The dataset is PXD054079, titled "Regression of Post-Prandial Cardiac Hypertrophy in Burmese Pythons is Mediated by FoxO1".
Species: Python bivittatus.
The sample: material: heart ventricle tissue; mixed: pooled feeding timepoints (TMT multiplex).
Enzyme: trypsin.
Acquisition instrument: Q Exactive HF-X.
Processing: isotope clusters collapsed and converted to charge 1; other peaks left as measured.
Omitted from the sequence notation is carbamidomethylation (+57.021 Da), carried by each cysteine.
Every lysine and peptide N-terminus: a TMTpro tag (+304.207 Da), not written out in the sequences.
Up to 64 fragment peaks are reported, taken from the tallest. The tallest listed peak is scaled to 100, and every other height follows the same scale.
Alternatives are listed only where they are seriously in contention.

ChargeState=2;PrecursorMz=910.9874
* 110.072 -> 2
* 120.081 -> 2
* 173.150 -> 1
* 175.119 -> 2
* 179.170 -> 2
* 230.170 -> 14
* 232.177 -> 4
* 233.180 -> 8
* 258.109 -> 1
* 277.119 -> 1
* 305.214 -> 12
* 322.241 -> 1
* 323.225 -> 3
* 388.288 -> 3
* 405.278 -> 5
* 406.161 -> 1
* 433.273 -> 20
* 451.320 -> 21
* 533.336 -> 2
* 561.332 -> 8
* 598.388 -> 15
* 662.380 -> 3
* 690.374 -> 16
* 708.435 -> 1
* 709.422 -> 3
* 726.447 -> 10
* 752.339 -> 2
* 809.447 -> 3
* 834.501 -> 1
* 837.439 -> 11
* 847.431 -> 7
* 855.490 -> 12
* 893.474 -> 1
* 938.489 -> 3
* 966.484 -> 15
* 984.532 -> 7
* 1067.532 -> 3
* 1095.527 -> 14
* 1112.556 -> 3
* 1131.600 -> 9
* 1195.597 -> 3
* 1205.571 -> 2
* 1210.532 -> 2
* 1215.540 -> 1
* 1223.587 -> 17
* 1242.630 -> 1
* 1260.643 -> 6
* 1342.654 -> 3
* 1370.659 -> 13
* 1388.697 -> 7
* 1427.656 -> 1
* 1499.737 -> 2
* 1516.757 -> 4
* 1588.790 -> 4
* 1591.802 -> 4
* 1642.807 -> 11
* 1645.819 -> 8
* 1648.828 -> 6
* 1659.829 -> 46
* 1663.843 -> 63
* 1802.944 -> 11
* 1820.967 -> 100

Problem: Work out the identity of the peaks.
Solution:
- 451.320: y1 +K
- 598.388: y2 +F
- 726.447: y3 +Q
- 855.490: y4 +E
- 984.532: y5 +E
- 1131.600: y6 +F
- 1260.643: y7 +E
- 1388.697: y8 +Q
- 433.273: b1 +Q
- 561.332: b2 +Q
- 690.374: b3 +E
- 837.439: b4 +F
- 966.484: b5 +E
- 1095.527: b6 +E
- 1223.587: b7 +Q
- 1370.659: b8 +F
- 708.435: y3-H2O
- 709.422: y3-NH3
- 1242.630: y7-H2O
- 1205.571: b7-H2O
- 405.278: a1
- 533.336: a2
- 662.380: a3
- 809.447: a4
- 938.489: a5
- 1067.532: a6
- 1195.597: a7
- 1342.654: a8
- 1820.967: parent
- 406.161: int EFE
- 120.081: Imm-F
- 305.214: tag ion

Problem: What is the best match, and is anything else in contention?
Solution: QQEFEEQFK
Est. probability: 99%

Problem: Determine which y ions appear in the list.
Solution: y1, y2, y3, y4, y5, y6, y7 and y8.